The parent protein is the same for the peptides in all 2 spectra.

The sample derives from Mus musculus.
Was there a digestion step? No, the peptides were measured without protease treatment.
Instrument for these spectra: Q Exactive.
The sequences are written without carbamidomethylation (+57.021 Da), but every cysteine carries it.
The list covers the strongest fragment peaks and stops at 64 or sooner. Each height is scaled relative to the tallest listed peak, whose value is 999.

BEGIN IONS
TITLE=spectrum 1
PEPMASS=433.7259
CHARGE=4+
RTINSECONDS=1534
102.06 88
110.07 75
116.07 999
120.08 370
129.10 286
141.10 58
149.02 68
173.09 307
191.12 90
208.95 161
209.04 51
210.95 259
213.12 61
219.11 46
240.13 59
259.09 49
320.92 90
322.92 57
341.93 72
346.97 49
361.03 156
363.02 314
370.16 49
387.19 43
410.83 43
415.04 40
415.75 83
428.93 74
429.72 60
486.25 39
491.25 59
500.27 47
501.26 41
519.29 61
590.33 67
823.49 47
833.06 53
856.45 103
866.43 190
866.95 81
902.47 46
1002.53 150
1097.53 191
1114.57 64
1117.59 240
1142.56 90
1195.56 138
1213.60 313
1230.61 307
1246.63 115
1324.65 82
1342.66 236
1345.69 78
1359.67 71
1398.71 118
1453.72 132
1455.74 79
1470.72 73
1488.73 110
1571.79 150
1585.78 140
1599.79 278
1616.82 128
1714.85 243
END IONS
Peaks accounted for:
  116.07 y1
  173.09 y2
  519.29 y5
  590.33 y6
  1117.59 y10
  1246.63 y11
  1345.69 y12
  387.19 b3
  486.25 b4
  1142.56 b9
  1213.60 b10
  1616.82 b14
  1585.78 y14-H2O
  240.13 b2-H2O
  370.16 b3-NH3
  1324.65 b11-NH3
  1599.79 b14-NH3
  1114.57 a9
  191.12 internal FA-CO
  219.11 internal FA
  259.09 internal EE
  102.06 imm. E
  110.07 imm. H
  120.08 imm. F
Likeliest peptide: KEEVEFRSHAKFAGP (99%)

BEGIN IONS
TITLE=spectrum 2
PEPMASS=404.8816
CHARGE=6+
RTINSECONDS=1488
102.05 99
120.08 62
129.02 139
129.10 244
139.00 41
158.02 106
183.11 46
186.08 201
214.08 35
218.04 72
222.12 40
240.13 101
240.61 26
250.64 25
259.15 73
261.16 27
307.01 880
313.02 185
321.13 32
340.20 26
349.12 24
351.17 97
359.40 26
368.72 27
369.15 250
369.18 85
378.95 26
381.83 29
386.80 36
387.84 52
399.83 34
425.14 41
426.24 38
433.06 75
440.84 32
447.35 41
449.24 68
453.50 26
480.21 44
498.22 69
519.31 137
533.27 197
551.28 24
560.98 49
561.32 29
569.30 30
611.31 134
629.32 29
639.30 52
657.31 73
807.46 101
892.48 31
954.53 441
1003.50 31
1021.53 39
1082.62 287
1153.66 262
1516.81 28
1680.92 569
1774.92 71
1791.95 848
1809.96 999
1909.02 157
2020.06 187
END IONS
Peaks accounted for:
  426.24 y4
  340.20 y6++
  368.72 y7++
  807.46 y8
  954.53 y9
  1082.62 y10
  1153.66 y11
  1680.92 y15
  560.98 y15+++
  1809.96 y16
  1909.02 y17
  1516.81 y14-NH3
  1791.95 y16-H2O
  2020.06 y18-H2O
  240.13 b2-H2O
  369.18 b3-H2O
  498.22 b4-H2O
  102.05 a1
  120.08 imm. F
Likeliest peptide: EKEEVEFRSHAKFAGPRPRGP (99%)

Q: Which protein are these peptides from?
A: Gastric inhibitory polypeptide (Gip, P48756).

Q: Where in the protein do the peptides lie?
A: EKEEVEFRSHAKFAGPRPRGP (22-42), KEEVEFRSHAKFAGP (23-37).

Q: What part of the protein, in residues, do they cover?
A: The covered part amounts to 21 of 144 residues (15%).